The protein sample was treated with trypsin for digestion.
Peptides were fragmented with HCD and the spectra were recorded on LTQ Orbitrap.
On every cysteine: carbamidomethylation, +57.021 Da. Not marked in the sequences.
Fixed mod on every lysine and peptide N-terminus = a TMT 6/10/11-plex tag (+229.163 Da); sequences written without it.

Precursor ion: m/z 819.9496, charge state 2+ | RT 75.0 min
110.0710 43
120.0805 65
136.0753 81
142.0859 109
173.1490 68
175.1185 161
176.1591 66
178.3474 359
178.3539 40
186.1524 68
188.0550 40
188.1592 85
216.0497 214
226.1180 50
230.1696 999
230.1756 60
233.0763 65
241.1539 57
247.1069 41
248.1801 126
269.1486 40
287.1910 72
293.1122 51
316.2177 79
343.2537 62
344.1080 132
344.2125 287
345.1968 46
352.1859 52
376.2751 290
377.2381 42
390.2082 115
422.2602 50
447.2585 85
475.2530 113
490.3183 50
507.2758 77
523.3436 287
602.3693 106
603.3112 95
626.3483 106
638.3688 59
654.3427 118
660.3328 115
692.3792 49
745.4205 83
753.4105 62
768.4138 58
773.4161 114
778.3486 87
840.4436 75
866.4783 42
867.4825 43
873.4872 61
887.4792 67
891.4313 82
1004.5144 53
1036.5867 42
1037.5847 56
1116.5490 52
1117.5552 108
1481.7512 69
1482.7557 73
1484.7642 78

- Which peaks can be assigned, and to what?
  120.0805 = F immonium, 230.1696 = whole tag, 316.2177 = a1, 344.2125 = b1, 376.2751 = y1, 447.2585 = a2, 475.2530 = b2, 523.3436 = y2, 603.3112 = b3, 638.3688 = y3, 660.3328 = b4, 745.4205 = a5, 773.4161 = b5, 866.4783 = y5, 867.4825 = y5 iso1, 1036.5867 = y7, 1116.5490 = b8

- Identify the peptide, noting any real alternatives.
  NMQGLVEDFK (confidence 0.99)

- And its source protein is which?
  Keratin, type II cytoskeletal 8 (KRT8, P05787, Homo sapiens), residues 167 to 176; it is shared, with other genes numbering 1.